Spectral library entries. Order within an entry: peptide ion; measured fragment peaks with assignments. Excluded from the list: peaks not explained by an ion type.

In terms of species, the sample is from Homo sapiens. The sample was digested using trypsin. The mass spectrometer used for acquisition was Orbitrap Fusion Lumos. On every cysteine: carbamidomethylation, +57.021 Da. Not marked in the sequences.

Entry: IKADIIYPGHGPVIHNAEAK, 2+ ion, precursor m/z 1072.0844
300.154	9	int(ADI)
413.238	10	int(ADII)
428.250	20	b4
513.337	8	a5
532.272	7	y5
541.335	18	b5
654.419	14	b6
669.333	18	y6
782.415	7	y7
789.483	8	a7
817.484	21	b7
898.979	5	b17++
978.534	8	y9
999.016	6	b19++
1035.549	22	y10
1063.085	5	parent-H2O++
1063.568	7	parent-NH3++
1108.614	9	b10
1172.609	9	y11
1229.632	15	y12
1308.679	8	y13-H2O
1309.673	9	y13-NH3
1326.688	100	y13
1471.728	7	y14-H2O
1489.752	33	y14
1602.820	15	y15
Estimated confidence: very strong

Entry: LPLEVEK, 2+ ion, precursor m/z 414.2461
102.054	53	imm(E)
129.102	60	y1-H2O
130.086	26	y1-NH3
147.112	34	y1
183.148	41	a2
211.143	29	b2
340.186	40	int(PLE)
357.704	100	y6++
375.223	25	y3
504.264	42	y4
617.349	63	y5
714.401	78	y6
Estimated confidence: very strong

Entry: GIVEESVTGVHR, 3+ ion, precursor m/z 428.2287
143.117	100	a2
171.112	18	b2
175.119	22	y1
201.123	35	int(VT)
229.118	27	int(VE)
231.097	8	int(EE-CO)
241.081	6	int(EE-H2O)
259.093	7	int(EE)
285.161	10	y5++
295.152	4	y2-NH3
312.177	14	y2
328.114	9	int(EES-H2O)
346.123	4	int(EES)
358.161	5	int(VEE)
378.211	4	y7++
411.246	6	y3
433.727	7	y8-H2O++
468.267	41	y4
498.249	13	y9-H2O++
507.256	4	y9++
551.305	4	y5-H2O
569.315	75	y5
668.382	15	y6
755.414	39	y7
866.443	5	y8-H2O
884.455	33	y8
1013.500	10	y9
Estimated confidence: very strong